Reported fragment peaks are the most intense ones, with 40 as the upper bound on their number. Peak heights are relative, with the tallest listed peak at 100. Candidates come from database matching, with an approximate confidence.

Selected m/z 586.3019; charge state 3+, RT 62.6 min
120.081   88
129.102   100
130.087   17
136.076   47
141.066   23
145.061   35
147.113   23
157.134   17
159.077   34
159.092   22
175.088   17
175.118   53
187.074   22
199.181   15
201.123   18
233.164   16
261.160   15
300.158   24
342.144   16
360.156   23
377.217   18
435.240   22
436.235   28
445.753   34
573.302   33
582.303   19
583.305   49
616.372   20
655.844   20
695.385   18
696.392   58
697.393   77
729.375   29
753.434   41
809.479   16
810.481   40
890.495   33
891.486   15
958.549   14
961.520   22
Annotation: 120.08 -> Imm-F, 175.12 -> y1, 753.43 -> y6, 445.75 -> y7++, 159.08 -> a2, 890.50 -> y7, 573.30 -> y9-H2O++, 729.38 -> y11++, 300.16 -> b3, 187.07 -> b2, 159.09 -> Imm-W, 961.52 -> y8, 616.37 -> y5, 655.84 -> y10++, 582.30 -> y9++, 377.22 -> y6++, 201.12 -> internal TV, 233.16 -> internal LF-CO, 261.16 -> internal LF
Rank 1: GELFFW[+15.9949]AHHQLTVR
Certainty: 90%
Modifications: oxidation on W6; Monoisotopic mass: 1755.8845 Da; Error: -0.4 ppm; Share of listed intensity explained: 46%; Measured neutral mass: 1755.884 Da; Residues whose order the peaks leave open: G1-E2, Q10-V13

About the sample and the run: Proteolytic enzyme: trypsin. The spectra were recorded on Q Exactive HF.